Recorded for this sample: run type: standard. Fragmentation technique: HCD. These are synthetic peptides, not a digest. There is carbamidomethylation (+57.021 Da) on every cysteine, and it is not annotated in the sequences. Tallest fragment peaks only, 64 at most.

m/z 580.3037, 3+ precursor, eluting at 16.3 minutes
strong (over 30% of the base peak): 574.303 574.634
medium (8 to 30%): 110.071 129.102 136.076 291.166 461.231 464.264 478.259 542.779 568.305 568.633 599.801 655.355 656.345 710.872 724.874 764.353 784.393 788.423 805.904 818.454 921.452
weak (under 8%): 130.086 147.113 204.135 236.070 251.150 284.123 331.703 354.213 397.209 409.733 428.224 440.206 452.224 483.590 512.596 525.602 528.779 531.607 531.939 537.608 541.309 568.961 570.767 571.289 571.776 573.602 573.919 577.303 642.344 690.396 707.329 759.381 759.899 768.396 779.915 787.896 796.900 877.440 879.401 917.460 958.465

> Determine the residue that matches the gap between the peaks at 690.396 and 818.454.
Delta = 128.058; match: glutamine (Q) (residue mass 128.059).

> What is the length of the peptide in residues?
A total of 15 residues.

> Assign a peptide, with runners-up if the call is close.
YGSRLIQHENIHSGK
Certainty: 0.99

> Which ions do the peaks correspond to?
{"imm H": 110.071, "y1-H2O": 129.102, "y1-NH3": 130.086, "imm Y": 136.076, "y1": 147.113, "y2": 204.135, "internal IH": 251.150, "y3": 291.166, "b7^2+": 409.733, "y4": 428.224, "y8-H2O^2+": 452.224, "y8^2+": 461.231, "b8^2+": 478.259, "y5": 541.309, "b9^2+": 542.779, "precursor-H2O^3+": 574.303, "precursor-NH3^3+": 574.634, "b5": 577.303, "b10^2+": 599.801, "y6": 655.355, "b11^2+": 656.345, "b6": 690.396, "b12^2+": 724.874, "b13-H2O^2+": 759.381, "y13^2+": 759.899, "b13^2+": 768.396, "y14-NH3^2+": 779.915, "y7": 784.393, "b14-H2O^2+": 787.896, "y14^2+": 788.423, "b14^2+": 796.900, "b7": 818.454, "y8": 921.452}

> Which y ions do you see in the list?
y1, y2, y3, y4, y5, y6, y7, y8, y13 and y14.